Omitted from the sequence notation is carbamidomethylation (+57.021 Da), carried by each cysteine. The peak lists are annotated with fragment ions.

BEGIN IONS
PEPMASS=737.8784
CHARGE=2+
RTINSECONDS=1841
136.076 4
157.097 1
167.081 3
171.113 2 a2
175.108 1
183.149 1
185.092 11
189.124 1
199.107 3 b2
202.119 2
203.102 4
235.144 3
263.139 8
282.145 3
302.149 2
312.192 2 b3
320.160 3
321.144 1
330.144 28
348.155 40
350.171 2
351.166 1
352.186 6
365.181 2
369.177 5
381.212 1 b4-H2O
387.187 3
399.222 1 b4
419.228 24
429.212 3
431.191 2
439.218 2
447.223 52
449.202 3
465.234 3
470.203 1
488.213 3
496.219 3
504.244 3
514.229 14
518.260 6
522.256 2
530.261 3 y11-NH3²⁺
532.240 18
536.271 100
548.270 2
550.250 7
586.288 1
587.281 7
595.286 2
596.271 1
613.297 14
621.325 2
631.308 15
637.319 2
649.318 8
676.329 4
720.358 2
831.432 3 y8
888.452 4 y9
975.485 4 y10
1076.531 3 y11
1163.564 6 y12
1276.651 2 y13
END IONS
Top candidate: TPISTSGPSTASNVR (90%)
Modifications: none; Calculated monoisotopic mass: 1473.7423 Da; Cleavages seen: 6 of 14; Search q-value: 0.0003; Neutral mass: 1473.742 Da; Order not shown by the fragments: T1-P2, P8-R15

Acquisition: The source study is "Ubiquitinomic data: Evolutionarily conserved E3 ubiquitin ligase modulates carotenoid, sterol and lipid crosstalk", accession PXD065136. Material from Phaffia rhodozyma was analysed. Sample details: strain: CBS 6938; material: cells; time: 12 h culture; extract: K-ε-GG ubiquitin remnant peptide enrichment. Enzymatic digestion was performed using trypsin. Acquisition details: instrument Q Exactive HF-X, fragmentation HCD.